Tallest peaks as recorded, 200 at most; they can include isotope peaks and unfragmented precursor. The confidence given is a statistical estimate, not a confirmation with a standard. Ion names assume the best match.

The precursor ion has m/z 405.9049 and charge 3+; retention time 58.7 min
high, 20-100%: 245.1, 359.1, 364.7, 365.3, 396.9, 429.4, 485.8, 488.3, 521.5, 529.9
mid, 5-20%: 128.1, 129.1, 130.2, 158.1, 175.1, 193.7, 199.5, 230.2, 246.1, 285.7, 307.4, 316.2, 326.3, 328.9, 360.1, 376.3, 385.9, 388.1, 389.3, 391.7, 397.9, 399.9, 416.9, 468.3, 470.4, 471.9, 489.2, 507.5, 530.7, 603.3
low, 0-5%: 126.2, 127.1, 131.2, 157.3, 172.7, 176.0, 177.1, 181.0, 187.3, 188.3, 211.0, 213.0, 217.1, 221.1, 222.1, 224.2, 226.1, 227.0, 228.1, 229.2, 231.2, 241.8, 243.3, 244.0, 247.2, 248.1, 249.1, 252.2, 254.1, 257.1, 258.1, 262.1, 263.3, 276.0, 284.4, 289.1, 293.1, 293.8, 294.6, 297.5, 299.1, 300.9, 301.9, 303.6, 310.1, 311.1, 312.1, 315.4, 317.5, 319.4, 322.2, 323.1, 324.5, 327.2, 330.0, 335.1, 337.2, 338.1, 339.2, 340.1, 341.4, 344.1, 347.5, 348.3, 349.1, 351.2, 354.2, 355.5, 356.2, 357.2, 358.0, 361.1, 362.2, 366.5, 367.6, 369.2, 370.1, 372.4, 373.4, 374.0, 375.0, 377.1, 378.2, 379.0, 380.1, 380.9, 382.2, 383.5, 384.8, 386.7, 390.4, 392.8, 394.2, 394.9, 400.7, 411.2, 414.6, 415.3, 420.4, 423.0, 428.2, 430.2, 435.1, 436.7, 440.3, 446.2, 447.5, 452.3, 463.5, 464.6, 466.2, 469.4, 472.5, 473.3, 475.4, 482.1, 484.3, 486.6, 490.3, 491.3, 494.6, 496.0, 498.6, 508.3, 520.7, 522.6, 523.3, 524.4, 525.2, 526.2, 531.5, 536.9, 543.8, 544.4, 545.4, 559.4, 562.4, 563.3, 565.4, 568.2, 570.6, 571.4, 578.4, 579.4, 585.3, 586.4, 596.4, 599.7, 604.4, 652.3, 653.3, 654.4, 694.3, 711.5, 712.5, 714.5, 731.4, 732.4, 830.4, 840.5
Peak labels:
245.1	y4²⁺
364.7	b4²⁺
521.5	b7²⁺
485.8	b6²⁺
429.4	b5²⁺
488.3	y4
359.1	y3
399.9	precursor-H2O³⁺
175.1	y1
468.3	b2-NH3
603.3	y5
158.1	y1-NH3
489.2	y4 isotope
307.4	b3²⁺
360.1	y3 isotope
469.4	b2-NH3 isotope
604.4	y5 isotope
Peptide call: [+229.1629]-RVQDELAR (99%)
Molecular formula: C48[13C]4H91N16[15N]O16 | Bond coverage: 5 of 7 | Taxon: Homo sapiens | Measured neutral mass: 1214.693 Da | Residues whose order the peaks leave open: R1-Q3

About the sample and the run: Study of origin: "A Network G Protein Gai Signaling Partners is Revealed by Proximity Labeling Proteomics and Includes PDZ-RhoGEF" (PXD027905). The sample is from Homo sapiens. Reduction with DTT, chloroacetamide alkylation, trypsin digestion, C18 desalting, TMT10plex labeling, pooled, high-pH reversed-phase fractionation into 8 fractions; nano-LC C18 50 cm, Orbitrap Fusion, multinotch SPS-MS3 quantitation. The protease used was trypsin. Peptides were fragmented with CID and the spectra were recorded on Orbitrap Fusion. MS2 resolution: low (0.5 m/z tolerance).